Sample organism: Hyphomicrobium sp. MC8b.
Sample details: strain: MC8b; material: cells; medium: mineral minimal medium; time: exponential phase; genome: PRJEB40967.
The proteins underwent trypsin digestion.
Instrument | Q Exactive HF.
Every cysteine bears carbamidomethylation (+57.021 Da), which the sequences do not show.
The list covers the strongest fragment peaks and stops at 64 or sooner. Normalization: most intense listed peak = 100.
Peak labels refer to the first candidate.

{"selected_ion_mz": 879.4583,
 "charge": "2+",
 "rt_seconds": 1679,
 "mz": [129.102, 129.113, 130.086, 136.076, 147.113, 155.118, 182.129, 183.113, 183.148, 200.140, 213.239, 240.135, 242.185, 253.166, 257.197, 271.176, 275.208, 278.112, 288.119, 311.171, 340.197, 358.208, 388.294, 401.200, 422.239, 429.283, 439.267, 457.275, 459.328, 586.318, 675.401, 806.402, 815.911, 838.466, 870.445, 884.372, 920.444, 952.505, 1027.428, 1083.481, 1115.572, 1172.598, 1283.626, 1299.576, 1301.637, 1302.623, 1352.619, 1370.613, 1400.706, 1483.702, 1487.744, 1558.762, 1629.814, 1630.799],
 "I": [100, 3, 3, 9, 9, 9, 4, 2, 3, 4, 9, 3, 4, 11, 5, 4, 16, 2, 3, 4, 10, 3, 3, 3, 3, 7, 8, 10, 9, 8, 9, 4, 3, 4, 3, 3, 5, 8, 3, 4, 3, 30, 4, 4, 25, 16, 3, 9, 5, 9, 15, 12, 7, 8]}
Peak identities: nothing assigned
Likeliest peptide: none found
Neutral mass: 1756.902 Da